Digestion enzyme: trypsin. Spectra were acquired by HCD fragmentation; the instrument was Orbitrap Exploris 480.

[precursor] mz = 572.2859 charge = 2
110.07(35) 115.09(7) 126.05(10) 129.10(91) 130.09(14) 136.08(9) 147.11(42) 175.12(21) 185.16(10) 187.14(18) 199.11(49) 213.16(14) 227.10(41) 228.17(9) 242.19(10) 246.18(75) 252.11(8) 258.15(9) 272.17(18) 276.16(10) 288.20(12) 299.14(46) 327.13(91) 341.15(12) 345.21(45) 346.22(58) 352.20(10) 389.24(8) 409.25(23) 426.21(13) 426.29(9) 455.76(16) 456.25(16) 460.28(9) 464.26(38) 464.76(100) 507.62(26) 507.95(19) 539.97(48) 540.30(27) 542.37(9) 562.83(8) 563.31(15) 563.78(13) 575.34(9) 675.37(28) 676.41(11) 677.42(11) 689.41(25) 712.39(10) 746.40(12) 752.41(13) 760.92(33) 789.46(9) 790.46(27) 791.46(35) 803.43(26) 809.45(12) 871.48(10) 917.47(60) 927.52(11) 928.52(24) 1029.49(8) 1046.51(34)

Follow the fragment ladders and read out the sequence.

At charge 2+, a precursor m/z of 572.2859 gives a neutral mass of 1142.557 Da.

y ladder from the C-terminus, baseline water + proton = 19.018:
y1 147.11: +128.09 = K
y2 276.16: +129.05 = E
y3 389.24: +113.08 = L/I
y4 460.28: +71.04 = A
y 675.37: +215.09 = a gap that could be N + T, or Q + S
y 746.40: +71.03 = A
y 803.43: +57.03 = G
y 917.47: +114.04 = N
y 1046.51: +129.04 = E
Delta (MH+ - last y): 97.05 = P

b ladder as read from the N-terminus, with a proton (1.007) as the base:
b2 227.10: +226.09 = a gap that could be E + P
b3 341.15: +114.05 = N

Sequence with mass gaps: PENGA(215.09 Da)ALEK. Each L may be isoleucine.

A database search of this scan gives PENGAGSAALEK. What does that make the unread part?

215.09: GSA, 215.091 by calculation
Calculated mass 1142.557 Da; observed 1142.557 Da.

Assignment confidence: very strong
Ion assignments: {"129.10": "y1-H2O", "917.47": "y10", "199.11": "a2", "147.11": "y1", "227.10": "b2", "1046.51": "y11", "675.37": "y7", "803.43": "y9", "130.09": "y1-NH3", "563.78": "precursor-NH3++", "746.40": "y8", "341.15": "b3", "276.16": "y2", "258.15": "y2-H2O", "460.28": "y4", "389.24": "y3", "1029.49": "y11-NH3"}